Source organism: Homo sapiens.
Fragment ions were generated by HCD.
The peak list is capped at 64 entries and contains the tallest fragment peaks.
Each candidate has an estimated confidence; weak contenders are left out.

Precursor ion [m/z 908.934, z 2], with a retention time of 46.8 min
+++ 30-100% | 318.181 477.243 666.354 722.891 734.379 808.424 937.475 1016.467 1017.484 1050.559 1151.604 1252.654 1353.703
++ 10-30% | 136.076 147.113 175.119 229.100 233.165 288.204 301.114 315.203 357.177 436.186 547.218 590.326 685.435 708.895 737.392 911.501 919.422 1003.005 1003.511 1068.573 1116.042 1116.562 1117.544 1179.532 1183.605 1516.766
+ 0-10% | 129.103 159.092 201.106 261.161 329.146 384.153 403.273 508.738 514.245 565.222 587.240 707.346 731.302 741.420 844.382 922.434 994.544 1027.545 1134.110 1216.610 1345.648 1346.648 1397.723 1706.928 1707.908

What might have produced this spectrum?
- AGGDYTTTIEAFISASGR (90%)

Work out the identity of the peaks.
136.076: imm Y, 175.119: y1+, 233.165: internal-FI-CO, 261.161: internal-FI, 301.114: b4+, 477.243: y5+, 547.218: b6-H2O+, 565.222: b6+, 590.326: y6+, 737.392: y7+, 808.424: y8+, 937.475: y9+, 1050.559: y10+, 1151.604: y11+, 1252.654: y12+, 1353.703: y13+, 1516.766: y14+

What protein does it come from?
Bifunctional glutamate/proline--tRNA ligase (EPRS1, P07814), residues 1217 to 1234.

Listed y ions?
y1, y5, y6, y7, y8, y9, y10, y11, y12, y13 and y14.

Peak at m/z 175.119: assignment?
You are looking at y1+ at m/z 175.119, which corresponds to the last residue (R), charge 1+.